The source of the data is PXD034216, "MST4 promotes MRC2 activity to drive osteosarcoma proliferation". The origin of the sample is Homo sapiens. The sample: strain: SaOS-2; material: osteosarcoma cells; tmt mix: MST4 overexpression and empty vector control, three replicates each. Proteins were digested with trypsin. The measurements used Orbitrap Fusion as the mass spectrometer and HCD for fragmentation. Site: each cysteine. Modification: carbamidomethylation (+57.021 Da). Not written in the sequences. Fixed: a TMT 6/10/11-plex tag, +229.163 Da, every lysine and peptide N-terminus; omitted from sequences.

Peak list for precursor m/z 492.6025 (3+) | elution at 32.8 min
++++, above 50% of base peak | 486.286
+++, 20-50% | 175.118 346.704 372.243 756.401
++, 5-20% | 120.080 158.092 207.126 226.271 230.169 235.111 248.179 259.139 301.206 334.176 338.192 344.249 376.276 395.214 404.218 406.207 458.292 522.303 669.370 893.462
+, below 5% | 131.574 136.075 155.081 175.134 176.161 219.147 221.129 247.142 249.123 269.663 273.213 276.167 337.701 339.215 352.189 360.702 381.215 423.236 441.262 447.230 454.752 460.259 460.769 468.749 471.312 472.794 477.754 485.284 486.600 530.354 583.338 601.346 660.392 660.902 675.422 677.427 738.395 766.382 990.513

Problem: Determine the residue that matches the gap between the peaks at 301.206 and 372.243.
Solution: The spacing comes out at 71.037. That corresponds to alanine (A), residue mass 71.037.

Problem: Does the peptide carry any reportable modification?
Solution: None.

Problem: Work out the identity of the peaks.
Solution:
b3 486.29
y6 756.40
b2 372.24
y1 175.12
tag ion 230.17
a3 458.29
y5 669.37
b1 301.21
y4 522.30
y2-NH3 259.14
y3-NH3 406.21
immonium F 120.08
b6-H2O 2+ 395.21
SFV internal 334.18
b6 2+ 404.22
y7 893.46
y1-NH3 158.09
a2 344.25
b5 2+ 360.70
y3 423.24
a1 273.21
b4 583.34
b5-NH3 2+ 352.19
FV-CO internal 219.15
FV internal 247.14
FT internal 249.12
y2 276.17
y7 2+ 447.23
y6-H2O 738.40
y8 990.51
p-H2O 3+ 486.60
FT-CO internal 221.13
b7-H2O 2+ 468.75
b7 2+ 477.75

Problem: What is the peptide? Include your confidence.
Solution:
1) AANPHSFVFTR	almost certain

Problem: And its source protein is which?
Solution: Suppressor of SWI4 1 homolog (PPAN, Q9NQ55), residues 26 to 36.